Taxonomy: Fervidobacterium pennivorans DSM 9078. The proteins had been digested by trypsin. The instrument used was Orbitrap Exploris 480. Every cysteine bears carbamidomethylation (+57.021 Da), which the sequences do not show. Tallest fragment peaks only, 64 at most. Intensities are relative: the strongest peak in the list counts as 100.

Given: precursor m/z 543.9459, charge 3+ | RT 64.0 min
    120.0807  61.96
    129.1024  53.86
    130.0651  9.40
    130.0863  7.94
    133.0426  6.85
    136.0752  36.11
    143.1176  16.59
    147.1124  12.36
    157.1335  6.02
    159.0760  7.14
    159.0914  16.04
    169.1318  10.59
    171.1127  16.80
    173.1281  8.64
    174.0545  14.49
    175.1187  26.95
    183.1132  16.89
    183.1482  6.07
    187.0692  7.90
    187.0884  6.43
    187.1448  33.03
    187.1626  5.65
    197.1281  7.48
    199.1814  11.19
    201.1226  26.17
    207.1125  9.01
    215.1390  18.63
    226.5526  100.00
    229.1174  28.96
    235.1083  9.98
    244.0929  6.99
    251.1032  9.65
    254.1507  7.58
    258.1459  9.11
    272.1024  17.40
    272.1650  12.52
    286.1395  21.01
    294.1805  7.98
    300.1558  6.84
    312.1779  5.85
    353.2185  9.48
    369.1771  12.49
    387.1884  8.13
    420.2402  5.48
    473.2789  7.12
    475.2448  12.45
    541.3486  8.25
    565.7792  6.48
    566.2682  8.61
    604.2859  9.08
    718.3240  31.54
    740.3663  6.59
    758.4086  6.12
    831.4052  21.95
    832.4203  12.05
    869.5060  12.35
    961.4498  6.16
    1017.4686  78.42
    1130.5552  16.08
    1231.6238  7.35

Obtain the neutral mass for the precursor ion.
Neutral mass: 1628.816 Da; formula: (m/z − 1.00728) × 3.

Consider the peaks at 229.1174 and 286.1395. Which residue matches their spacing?
The difference is 57.0221, which corresponds to glycine (G), residue mass 57.0215.

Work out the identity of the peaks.
y1 +R: 175.1187
y2 +H: 312.1779
y3 +Y: 475.2448
y4 +E: 604.2859
y5 +N: 718.3240
y6 +I: 831.4052
y8 +GE: 1017.4686
y9 +L: 1130.5552
y9^2: 565.7792
y10 +T: 1231.6238
b2 +LD: 229.1174
b3 +G: 286.1395
a2: 201.1226
a3: 258.1459
internal LGE: 300.1558
internal DGLT: 387.1884
immonium Y: 136.0752

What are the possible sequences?
1) LDGLTLGEINEYHR, near certain

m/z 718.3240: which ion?
m/z: 718.3240 | Ion: y5 | Description: the last 5 residues (NEYHR), charge 1+

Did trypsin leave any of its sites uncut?
The peptide contains none.

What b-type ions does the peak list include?
b2 and b3.

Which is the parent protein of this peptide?
Alpha-mannosidase (Ferpe_1013, H9UC79), residues 83 to 96.